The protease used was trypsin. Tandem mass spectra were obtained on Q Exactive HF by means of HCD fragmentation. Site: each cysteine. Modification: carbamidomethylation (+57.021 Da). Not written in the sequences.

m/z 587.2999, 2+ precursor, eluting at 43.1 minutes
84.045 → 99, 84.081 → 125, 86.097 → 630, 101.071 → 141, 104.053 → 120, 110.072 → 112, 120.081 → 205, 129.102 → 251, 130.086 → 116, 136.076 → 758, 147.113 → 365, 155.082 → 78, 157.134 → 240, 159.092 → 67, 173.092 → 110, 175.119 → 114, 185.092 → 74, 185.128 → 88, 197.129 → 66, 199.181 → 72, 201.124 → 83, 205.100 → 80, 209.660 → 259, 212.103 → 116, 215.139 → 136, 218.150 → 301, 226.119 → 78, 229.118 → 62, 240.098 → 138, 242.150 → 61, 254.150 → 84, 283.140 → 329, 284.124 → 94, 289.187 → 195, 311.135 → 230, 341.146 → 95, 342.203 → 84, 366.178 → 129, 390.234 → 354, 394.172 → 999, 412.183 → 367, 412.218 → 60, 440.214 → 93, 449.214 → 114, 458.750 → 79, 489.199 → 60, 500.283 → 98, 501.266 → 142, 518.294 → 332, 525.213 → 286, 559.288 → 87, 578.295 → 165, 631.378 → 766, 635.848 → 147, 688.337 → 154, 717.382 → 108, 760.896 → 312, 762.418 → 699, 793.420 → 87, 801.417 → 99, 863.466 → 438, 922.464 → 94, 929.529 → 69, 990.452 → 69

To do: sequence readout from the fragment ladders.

The precursor has m/z 587.2999 and charge 2+, which gives a neutral mass of 1172.585 Da.

Reading the y ions from the C-terminus, with water plus a proton (19.018) as the start:
y1 147.113: +128.095 = K
y2 218.150: +71.037 = A
y3 289.187: +71.037 = A
y4 390.234: +101.047 = T
y5 518.294: +128.060 = Q
y6 631.378: +113.084 = L/I
y7 762.418: +131.040 = M
y8 863.466: +101.048 = T
What is left from the last y ion to MH+: 310.13 = a gap that fits F + Y (order open)

b-ion ladder, read starting at the N-terminus, from a single proton (1.007):
b? 240.098: +239.091 = a gap (residues unknown)
b? 311.135: +71.037 = A
b? 412.183: +101.048 = T

Sequence with mass gaps: (239.091 Da)ATMLQTAAK. Mass does not tell L from I, so L stands for either.

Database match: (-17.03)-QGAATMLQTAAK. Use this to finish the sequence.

The gap of 239.091 is (-17.03)-QGA, calculated 239.091.
Peptide mass: 1172.586 Da (calculated).

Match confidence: high
Interpreted peaks:
  84.045 a(1)
  84.081 imm. K-17
  86.097 imm. L/I
  101.071 imm. Q
  104.053 imm. M
  129.102 y(1)-18
  130.086 y(1)-17
  147.113 y(1)
  155.082 internal-AT-18
  173.092 internal-AT
  201.124 y(2)-17
  212.103 a(3)
  218.150 y(2)
  240.098 b(3)
  242.150 internal-LQ
  283.140 a(4)
  289.187 y(3)
  311.135 b(4)
  390.234 y(4)
  394.172 b(5)-18
  412.183 b(5)
  458.750 y(9)-18^2+
  500.283 y(5)-18
  501.266 y(5)-17
  518.294 y(5)
  525.213 b(6)-18
  578.295 precursor-18^2+
  631.378 y(6)
  762.418 y(7)
  863.466 y(8)